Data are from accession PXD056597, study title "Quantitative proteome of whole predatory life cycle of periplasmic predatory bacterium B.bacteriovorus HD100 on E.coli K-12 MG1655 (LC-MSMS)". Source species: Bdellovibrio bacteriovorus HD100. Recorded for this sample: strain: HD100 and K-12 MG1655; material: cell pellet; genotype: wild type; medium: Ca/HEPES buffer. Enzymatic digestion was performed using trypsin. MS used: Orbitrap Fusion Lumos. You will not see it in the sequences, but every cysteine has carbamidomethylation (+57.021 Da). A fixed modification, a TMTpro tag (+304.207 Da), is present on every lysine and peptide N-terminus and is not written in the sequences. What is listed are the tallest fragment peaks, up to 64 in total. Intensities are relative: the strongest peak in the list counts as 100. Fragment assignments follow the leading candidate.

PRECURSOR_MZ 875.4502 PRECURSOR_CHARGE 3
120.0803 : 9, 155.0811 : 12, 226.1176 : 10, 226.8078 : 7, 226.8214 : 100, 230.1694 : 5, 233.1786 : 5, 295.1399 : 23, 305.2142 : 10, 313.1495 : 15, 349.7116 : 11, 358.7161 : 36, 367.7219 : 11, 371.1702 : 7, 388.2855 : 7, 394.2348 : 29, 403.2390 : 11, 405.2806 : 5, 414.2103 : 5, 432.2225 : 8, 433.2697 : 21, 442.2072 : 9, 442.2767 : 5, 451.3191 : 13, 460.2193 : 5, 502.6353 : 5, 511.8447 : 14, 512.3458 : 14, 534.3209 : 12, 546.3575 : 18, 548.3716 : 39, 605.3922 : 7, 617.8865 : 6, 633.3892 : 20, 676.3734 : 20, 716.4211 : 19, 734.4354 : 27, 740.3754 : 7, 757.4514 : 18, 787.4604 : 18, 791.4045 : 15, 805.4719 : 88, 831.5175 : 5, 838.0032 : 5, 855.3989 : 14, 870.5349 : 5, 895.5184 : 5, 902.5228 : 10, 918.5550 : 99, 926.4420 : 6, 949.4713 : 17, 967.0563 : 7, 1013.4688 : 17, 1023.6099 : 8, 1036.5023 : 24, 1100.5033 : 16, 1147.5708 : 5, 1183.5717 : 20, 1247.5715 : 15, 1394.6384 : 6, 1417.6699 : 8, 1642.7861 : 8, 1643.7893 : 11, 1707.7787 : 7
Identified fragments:
mz,ion
120.0803,Imm-F
226.1176,PGA internal
305.2142,tag ion
313.1495,PGAS internal
405.2806,a1
433.2697,b1
442.2767,y4-CH4SO
460.2193,PGASF internal
534.3209,b2
605.3922,a3
633.3892,b3
676.3734,y6-CH4SO
716.4211,b4-H2O
734.4354,b4
740.3754,y6
787.4604,b5-H2O
791.4045,y7-CH4SO
805.4719,b5
855.3989,y7
918.5550,b6
926.4420,y8
949.4713,y9-CH4SO
1013.4688,y9
1036.5023,y10-CH4SO
1100.5033,y10
1183.5717,y11-CH4SO
1247.5715,y11
1394.6384,y12
1417.6699,y13-CH4SO
1642.7861,y16-CH4SO
1643.7893,y16-CH4SO M+1
Putative IDs:
1. QTVTALPGASFFSSADSFAM[Oxidation]IR (99%)
Modified residues: oxidation on M20 | Calculated mass: 2623.3277 Da | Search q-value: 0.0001 | Source protein: 3-oxoacid CoA-transferase subunit B (Bd2097, Q6MLB7) | Organism: Bdellovibrio bacteriovorus | Neutral mass: 2623.329 Da